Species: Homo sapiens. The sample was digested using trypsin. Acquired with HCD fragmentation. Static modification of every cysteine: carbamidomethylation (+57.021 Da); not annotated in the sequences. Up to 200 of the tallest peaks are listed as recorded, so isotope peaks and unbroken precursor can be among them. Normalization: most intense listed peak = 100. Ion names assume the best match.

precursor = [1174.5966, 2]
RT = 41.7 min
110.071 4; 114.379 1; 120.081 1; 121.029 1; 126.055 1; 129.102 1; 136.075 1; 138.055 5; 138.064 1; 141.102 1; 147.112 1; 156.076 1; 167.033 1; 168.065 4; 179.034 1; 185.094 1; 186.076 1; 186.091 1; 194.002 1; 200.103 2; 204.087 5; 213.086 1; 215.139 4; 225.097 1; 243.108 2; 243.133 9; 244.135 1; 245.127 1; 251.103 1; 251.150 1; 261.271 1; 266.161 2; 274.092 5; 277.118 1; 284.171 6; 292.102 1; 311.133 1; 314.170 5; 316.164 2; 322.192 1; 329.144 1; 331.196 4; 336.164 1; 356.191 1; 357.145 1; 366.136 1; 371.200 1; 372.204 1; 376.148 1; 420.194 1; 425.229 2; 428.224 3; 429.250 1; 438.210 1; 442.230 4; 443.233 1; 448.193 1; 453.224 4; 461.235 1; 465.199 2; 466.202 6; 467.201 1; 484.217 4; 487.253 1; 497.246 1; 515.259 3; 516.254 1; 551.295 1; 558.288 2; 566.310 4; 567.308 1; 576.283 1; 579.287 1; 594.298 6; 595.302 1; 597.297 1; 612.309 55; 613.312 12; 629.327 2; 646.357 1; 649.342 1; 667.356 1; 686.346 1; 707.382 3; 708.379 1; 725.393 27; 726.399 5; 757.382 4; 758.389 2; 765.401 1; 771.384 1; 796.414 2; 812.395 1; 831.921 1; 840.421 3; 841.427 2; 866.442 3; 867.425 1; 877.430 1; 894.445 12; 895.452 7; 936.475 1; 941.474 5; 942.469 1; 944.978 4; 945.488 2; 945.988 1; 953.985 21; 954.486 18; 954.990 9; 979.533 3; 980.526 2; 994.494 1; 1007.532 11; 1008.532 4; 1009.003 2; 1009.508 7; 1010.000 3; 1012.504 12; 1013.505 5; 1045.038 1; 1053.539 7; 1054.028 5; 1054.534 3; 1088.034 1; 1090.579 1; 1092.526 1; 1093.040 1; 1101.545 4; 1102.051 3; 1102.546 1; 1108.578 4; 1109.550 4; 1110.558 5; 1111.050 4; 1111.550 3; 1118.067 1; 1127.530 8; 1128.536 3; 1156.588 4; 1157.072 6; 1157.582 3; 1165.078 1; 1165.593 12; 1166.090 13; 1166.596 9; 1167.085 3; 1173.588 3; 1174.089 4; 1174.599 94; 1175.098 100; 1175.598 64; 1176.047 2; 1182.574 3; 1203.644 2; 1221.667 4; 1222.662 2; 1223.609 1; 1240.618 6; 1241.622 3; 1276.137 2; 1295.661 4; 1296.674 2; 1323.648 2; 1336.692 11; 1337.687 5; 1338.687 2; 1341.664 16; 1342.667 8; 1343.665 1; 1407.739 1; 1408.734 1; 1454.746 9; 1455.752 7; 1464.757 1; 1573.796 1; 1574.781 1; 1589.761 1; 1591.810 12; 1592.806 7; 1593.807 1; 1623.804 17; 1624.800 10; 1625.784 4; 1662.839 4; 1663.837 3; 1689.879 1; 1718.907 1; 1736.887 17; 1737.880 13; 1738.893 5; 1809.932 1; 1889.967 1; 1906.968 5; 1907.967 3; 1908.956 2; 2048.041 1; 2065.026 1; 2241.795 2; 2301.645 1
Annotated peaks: 147.112: y1 +K, 284.171: y2 +H, 371.200: y3 +S, 428.224: y4 +G, 515.259: y5 +S, 612.309: y6 +P, 725.393: y7 +I, 840.421: y8 +D, 941.474: y9 +T, 1012.504: y10 +A, 1127.530: y11 +N[Deamidated], 1240.618: y12 +I, 1341.664: y13 +T, 1454.746: y14 +L, 1591.810: y15 +H, 796.414: y15^2+, 1662.839: y16 +A, 831.921: y16^2+, 1809.932: y17 +F, 1906.968: y18 +P, 953.985: y18^2+, 1053.539: y20^2+ +AQ, 1118.067: y21^2+ +E, 243.133: b2 +LE, 314.170: b3 +A, 442.230: b4 +Q, 686.346: b6 +PF, 757.382: b7 +A, 894.445: b8 +H, 1007.532: b9 +L, 1108.578: b10 +T, 1221.667: b11 +I, 1336.692: b12 +N[Deamidated], 1407.739: b13 +A, 1623.804: b15 +TD, 812.395: b15^2+, 1736.887: b16 +I, 2065.026: b20, 1101.545: b21^2+ +H, 129.102: y1-H2O, 266.161: y2-H2O, 497.246: y5-H2O, 594.298: y6-H2O, 707.382: y7-H2O, 994.494: y10-H2O, 1323.648: y13-H2O, 1573.796: y15-H2O, 944.978: y18-H2O^2+, 1009.003: y19-H2O^2+, 1009.508: y19-NH3^2+, 1109.550: y21-NH3^2+, 877.430: b8-NH3, 1090.579: b10-H2O, 1203.644: b11-H2O, 1092.526: b21-H2O^2+, 215.139: a2, 979.533: a9, 1165.593: precursor-H2O^2+, 1174.599: precursor^2+, 200.103: internal AQ, 225.097: internal SH, 245.127: internal PF, 251.150: internal HL, 311.133: internal EAQ-H2O, 316.164: internal PFA, 329.144: internal EAQ, 453.224: internal PFAH, 466.202: internal PSGSH, 566.310: internal PFAHL, 667.356: internal PFAHLT, 110.071: immonium H, 120.081: immonium F, 244.135: b2 isotope, 443.233: b4 isotope, 467.201: internal PSGSH isotope, 567.308: internal PFAHL isotope, 595.302: y6-H2O isotope, 613.312: y6 isotope, 708.379: y7-H2O isotope, 726.399: y7 isotope, 758.389: b7 isotope, 841.427: y8 isotope, 895.452: b8 isotope, 954.486: y18^2+ isotope, 954.990: y18^2+ 2nd isotope, 1008.532: b9 isotope, 1013.505: y10 isotope, 1102.051: b21^2+ isotope, 1102.546: b21^2+ 2nd isotope, 1128.536: y11 isotope, 1166.090: precursor-H2O^2+ isotope, 1166.596: precursor-H2O^2+ 2nd isotope, 1175.098: precursor^2+ isotope, 1175.598: precursor^2+ 2nd isotope, 1222.662: b11 isotope, 1241.622: y12 isotope, 1337.687: b12 isotope, 1338.687: b12 2nd isotope, 1342.667: y13 isotope, 1343.665: y13 2nd isotope, 1408.734: b13 isotope, 1455.752: y14 isotope, 1592.806: y15 isotope, 1593.807: y15 2nd isotope, 1624.800: b15 isotope, 1663.837: y16 isotope, 1737.880: b16 isotope, 1738.893: b16 2nd isotope, 1907.967: y18 isotope, 1908.956: y18 2nd isotope
Leading candidate: LEAQPFAHLTIN[Deamidated]ATDIPSGSHK
Certainty: 0.99
Matched intensity: 84% | Source protein: Tumor necrosis factor ligand superfamily member 11 (TNFSF11, O14788) | Residues: 160-181 | Taxon: Homo sapiens | Residues whose order the peaks leave open: none